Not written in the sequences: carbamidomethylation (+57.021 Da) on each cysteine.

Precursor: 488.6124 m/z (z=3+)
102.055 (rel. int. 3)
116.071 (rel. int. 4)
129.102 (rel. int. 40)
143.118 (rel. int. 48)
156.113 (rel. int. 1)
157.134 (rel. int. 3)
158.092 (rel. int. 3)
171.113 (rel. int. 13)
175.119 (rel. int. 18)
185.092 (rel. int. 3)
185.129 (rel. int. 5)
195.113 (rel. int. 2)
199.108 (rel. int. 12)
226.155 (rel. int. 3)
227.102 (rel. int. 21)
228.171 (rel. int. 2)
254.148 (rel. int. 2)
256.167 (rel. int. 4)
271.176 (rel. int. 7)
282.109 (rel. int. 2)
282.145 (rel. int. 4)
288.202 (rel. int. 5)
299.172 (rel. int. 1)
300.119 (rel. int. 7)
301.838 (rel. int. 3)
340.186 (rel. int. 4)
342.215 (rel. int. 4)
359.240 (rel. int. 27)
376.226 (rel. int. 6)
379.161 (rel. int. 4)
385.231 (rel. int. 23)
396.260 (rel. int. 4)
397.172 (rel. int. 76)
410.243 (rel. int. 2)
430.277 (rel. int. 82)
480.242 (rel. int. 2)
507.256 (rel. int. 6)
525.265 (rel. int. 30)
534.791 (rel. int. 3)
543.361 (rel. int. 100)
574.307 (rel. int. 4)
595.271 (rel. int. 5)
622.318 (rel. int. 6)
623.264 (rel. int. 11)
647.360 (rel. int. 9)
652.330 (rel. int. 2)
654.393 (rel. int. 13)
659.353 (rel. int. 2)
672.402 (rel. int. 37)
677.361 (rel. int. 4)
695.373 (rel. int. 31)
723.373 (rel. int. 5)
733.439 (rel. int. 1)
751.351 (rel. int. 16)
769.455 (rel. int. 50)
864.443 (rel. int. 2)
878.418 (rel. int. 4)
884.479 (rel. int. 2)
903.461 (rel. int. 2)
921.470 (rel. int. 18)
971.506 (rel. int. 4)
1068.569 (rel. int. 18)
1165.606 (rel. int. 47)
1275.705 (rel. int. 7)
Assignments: 175.119 -> y1 +R, 288.202 -> y2 +L, 359.240 -> y3 +A, 430.277 -> y4 +A, 543.361 -> y5 +L, 672.402 -> y6 +E, 769.455 -> y7 +P, 385.231 -> y7²⁺, 884.479 -> y8 +D, 971.506 -> y9 +S, 1068.569 -> y10 +P, 534.791 -> y10²⁺, 647.360 -> y12²⁺ +KP, 171.113 -> b2 +AV, 396.260 -> b4 +KP, 695.373 -> b7 +PSD, 921.470 -> b9 +PE, 158.092 -> y1-NH3, 271.176 -> y2-NH3, 342.215 -> y3-NH3, 654.393 -> y6-H2O, 376.226 -> y7-H2O²⁺, 574.307 -> y11-H2O²⁺, 1275.705 -> y12-H2O, 677.361 -> b7-H2O, 903.461 -> b9-H2O, 143.118 -> a2, 157.134 -> internal-LA-CO, 185.092 -> internal-PS, 185.129 -> internal-LA, 195.113 -> internal-PP, 199.108 -> internal-PE-CO, 226.155 -> internal-KP, 227.102 -> internal-PE, 228.171 -> internal-VK, 256.167 -> internal-LAA, 282.109 -> internal-PSD-H2O, 282.145 -> internal-PPS, 300.119 -> internal-PSD, 340.186 -> internal-PEL, 397.172 -> internal-PPSD, 623.264 -> internal-PPSDPE, 102.055 -> imm(E)
Peptide matches:
  AVKPPSDPELAALR | 99%
Modifications: none; Share of listed intensity explained: 79%; Bonds covered: 11 of 13; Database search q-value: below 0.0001; Protein match: SYO1-like TPR repeats domain-containing protein (SMACR_04804, A0A8S9A4B4); Protein positions: 20-33; Protein's organism: Sordaria macrospora; Precursor neutral mass: 1462.815 Da; Order not shown by the fragments: A1-V2, K3-P4

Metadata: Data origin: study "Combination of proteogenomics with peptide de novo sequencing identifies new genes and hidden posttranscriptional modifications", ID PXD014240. organism=Sordaria macrospora. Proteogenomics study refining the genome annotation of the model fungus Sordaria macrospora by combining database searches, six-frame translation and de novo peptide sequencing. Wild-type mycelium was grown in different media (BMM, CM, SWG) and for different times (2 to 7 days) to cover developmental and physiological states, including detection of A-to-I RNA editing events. The sample: strain: R19027 (wild type); genotype: wild type; genome: PRJNA391581; material: mycelium; time: 7 days; medium: BMM liquid medium; method: trypsin digestion, pH 8. The sample was digested using trypsin.